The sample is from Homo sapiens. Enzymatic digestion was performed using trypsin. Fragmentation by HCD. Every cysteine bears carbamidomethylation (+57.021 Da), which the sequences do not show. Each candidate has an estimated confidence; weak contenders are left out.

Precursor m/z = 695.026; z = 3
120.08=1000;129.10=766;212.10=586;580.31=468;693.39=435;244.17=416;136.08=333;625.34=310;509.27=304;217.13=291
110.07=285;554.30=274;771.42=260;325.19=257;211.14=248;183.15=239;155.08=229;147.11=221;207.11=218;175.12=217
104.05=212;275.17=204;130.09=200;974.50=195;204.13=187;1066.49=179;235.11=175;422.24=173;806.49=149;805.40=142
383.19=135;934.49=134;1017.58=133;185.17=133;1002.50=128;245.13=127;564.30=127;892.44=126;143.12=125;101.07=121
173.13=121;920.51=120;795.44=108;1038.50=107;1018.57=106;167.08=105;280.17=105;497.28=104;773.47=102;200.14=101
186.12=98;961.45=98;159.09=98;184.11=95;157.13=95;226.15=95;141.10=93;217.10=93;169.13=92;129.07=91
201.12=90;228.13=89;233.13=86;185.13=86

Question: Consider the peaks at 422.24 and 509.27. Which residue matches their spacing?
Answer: The gap amounts to 87.03; the matching residue is serine (S) at residue mass 87.03.

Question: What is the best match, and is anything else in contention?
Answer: M(+15.99)LRFPSGSSSPNILASFAGK
Estimated probability: 0.99

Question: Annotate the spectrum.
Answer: y_1+ at 147.11; y_2+ at 204.13; y_3+ at 275.17; y_4+ at 422.24; y_5+ at 509.27; y_6+ at 580.31; y_7+ at 693.39; y_8+ at 806.49; y_9+ at 920.51; y_10+ at 1017.58; b_4+ at 564.30; b_7+ at 805.40; b_8+ at 892.44; b_10+ at 1066.49; y_1-H2O+ at 129.10; y_1-NH3+ at 130.09; y_2-H2O+ at 186.12; b_9-H2O+ at 961.45; b_10-CH4SO+ at 1002.50; a_2+ at 233.13; a_10+ at 1038.50; int PNI at 325.19; imm(M) at 104.05; imm(F) at 120.08

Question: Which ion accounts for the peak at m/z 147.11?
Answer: That peak, m/z 147.11, is y_1+: the last residue (K), charge 1+.

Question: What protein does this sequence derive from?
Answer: Coiled-coil domain-containing protein 80 (CCDC80, Q76M96), residues 129 to 148.

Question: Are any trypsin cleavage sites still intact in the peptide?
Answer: Cleavage was missed after R3, for a total of 1.

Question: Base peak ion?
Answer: m/z 120.08 corresponds to imm(F), i.e. the immonium ion of phenylalanine.